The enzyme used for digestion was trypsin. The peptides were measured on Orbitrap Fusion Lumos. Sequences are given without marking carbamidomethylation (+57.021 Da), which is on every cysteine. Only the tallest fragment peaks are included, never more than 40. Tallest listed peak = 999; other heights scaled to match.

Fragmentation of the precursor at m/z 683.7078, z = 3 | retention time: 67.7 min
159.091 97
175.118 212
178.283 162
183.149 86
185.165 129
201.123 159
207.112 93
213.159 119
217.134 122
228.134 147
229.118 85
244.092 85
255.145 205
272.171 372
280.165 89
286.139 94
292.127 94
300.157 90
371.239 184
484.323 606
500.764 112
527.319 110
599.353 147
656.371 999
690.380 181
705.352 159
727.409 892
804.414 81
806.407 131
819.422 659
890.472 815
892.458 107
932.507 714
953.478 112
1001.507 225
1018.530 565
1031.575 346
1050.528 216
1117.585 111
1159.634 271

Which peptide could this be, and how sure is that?
* KVADLYELVQYAGN(+0.98)IVPR, confident

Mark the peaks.
y1 175.118; int(LV-28) 185.165; int(DL-28) 201.123; int(LV) 213.159; int(VQ) 228.134; int(DL) 229.118; int(AGN(+0.98)) 244.092; y2-17 255.145; y2 272.171; int(VAD) 286.139; int(QY) 292.127; int(ADL) 300.157; y3 371.239; y4 484.323; b5 527.319; y5 599.353; y6 656.371; b6 690.380; y7 727.409; b7 819.422; y8 890.472; b8 932.507; y9-17 1001.507; y9 1018.530; b9 1031.575; b10 1159.634